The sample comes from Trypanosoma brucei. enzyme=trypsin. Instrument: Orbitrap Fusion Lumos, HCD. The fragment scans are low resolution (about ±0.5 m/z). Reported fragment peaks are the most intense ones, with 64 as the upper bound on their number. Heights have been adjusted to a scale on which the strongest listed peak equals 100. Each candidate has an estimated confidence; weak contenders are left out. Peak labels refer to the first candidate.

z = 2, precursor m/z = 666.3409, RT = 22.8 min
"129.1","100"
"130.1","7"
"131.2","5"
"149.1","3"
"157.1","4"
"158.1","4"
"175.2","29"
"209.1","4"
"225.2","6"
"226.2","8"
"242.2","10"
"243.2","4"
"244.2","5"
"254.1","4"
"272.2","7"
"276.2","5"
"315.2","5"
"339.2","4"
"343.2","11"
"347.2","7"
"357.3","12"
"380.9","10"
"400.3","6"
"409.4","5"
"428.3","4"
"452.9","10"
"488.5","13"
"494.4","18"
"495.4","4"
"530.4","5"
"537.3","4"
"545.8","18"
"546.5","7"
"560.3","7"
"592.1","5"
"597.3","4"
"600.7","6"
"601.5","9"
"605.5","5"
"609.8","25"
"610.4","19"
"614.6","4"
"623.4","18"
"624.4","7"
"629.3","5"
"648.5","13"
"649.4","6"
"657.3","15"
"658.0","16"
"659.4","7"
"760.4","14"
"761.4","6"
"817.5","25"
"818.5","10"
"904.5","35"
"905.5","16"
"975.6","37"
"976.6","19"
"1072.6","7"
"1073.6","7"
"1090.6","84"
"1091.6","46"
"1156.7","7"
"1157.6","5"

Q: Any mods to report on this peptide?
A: None.

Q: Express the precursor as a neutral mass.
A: First m/z − 1.00728, then × 2: 1330.667 Da.

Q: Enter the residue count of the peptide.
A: 12 residues.

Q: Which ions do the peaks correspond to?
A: 175.2 = y1+ +R, 276.2 = y2+ +T, 347.2 = y3+ +A, 494.4 = y4+ +F, 623.4 = y5+ +E, 760.4 = y6+ +H, 380.9 = y6++, 817.5 = y7+ +G, 409.4 = y7++, 904.5 = y8+ +S, 452.9 = y8++, 975.6 = y9+ +A, 488.5 = y9++, 1090.6 = y10+ +D, 545.8 = y10++, 609.8 = y11++ +K, 242.2 = b2+ +LK, 357.3 = b3+ +D, 428.3 = b4+ +A, 1157.6 = b11+, 157.1 = y1-H2O+, 158.1 = y1-NH3+, 1072.6 = y10-H2O+, 225.2 = b2-NH3+, 339.2 = b3-H2O+, 400.3 = a4+, 657.3 = prec-H2O++, 495.4 = y4+ M+1, 624.4 = y5+ M+1, 761.4 = y6+ M+1, 818.5 = y7+ M+1, 905.5 = y8+ M+1, 976.6 = y9+ M+1, 1091.6 = y10+ M+1

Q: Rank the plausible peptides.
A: LKDASGHEFATR
Certainty: very strong, 99%

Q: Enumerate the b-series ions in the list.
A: b2, b3, b4 and b11.

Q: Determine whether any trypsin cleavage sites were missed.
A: 1 in total, after K2.

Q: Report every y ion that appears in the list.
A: y1, y2, y3, y4, y5, y6, y7, y8, y9, y10 and y11.